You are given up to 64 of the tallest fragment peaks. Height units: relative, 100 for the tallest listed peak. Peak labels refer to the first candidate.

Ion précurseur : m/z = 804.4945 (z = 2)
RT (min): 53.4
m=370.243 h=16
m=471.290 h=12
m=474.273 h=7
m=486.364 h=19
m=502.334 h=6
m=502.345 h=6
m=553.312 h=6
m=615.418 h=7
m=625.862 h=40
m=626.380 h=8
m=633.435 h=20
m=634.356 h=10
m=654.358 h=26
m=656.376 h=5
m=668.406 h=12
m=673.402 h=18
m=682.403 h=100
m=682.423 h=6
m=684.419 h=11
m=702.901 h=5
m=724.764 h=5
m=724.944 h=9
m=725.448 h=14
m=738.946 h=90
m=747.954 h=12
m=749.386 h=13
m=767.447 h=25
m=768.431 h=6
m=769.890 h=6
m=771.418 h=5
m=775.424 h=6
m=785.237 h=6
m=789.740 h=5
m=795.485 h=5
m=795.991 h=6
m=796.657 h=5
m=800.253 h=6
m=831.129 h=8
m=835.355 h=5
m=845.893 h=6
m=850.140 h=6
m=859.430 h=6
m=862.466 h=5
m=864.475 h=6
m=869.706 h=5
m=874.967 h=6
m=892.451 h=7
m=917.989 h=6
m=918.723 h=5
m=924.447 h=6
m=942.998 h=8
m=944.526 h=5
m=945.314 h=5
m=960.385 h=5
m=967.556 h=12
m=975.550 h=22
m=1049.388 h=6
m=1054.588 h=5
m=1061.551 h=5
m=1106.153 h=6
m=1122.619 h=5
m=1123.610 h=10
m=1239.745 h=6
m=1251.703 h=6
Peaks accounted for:
b11^2+ 682.40
b12^2+ 738.95
b10^2+ 625.86
b8 975.55
y5 633.44
y4 486.36
b11-18^2+ 673.40
b3 370.24
b6 749.39
b4 471.29
b5 634.36
p-18^2+ isotope 795.99
b9 1122.62
b7 862.47
p-18^2+ 795.49
Best hit: [+42.0106]-AKKTYDLLFKLLL
Est. probability: 0.99
Other candidates: none found
Elemental formula: C79H130N16O19
Precursor mass error: +2.9 ppm
Matched intensity: 51%
From protein: Ras-related protein Rab-10 (Rab10, P61027)
Residues: 2-14
Order taken from the database: A1-K3

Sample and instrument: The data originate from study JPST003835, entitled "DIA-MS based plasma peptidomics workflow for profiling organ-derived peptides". In terms of species, the sample is from Mus musculus. Experimental condition: material: kidney; extract: endogenous peptide extract. The peptides went into the measurement without being digested by a protease. The mass spectrometer used for acquisition was timsTOF HT.